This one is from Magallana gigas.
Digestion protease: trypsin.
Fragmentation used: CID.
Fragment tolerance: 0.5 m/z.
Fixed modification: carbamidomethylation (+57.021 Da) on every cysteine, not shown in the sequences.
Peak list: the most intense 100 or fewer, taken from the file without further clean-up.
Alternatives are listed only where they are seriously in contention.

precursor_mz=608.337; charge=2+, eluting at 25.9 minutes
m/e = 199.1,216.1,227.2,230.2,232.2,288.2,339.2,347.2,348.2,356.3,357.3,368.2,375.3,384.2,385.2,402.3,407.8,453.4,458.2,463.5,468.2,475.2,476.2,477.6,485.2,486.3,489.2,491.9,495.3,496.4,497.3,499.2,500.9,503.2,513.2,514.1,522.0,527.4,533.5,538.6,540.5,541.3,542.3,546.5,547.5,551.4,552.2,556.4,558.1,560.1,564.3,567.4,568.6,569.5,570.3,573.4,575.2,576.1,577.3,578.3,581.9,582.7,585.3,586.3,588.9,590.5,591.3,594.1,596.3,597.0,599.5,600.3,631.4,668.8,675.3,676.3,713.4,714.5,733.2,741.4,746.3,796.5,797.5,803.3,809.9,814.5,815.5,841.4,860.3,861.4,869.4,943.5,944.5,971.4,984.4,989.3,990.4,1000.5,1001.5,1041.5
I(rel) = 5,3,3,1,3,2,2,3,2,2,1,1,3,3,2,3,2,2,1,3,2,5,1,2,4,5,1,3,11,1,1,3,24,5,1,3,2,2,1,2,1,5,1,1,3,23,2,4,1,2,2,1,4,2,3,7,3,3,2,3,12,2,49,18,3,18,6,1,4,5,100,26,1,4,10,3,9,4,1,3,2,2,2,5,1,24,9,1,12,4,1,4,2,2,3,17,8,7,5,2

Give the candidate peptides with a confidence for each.
NTGETKPISLR
How sure: 99%

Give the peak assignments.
[(199.1, "b2-17"), (216.1, "b2"), (288.2, "y2"), (375.3, "y3"), (384.2, "b4-18"), (407.8, "y7^2"), (475.2, "a5"), (485.2, "b5-18"), (500.9, "y9^2"), (503.2, "b5"), (551.4, "y10^2"), (585.3, "y5"), (586.3, "y5+i"), (599.5, "p-18^2"), (713.4, "y6"), (714.5, "y6+i"), (797.5, "y7-17"), (814.5, "y7"), (815.5, "y7+i"), (943.5, "y8"), (944.5, "y8+i"), (1000.5, "y9"), (1001.5, "y9+i"), (1041.5, "b10")]

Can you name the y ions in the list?
y2, y3, y5, y6, y7, y8, y9 and y10.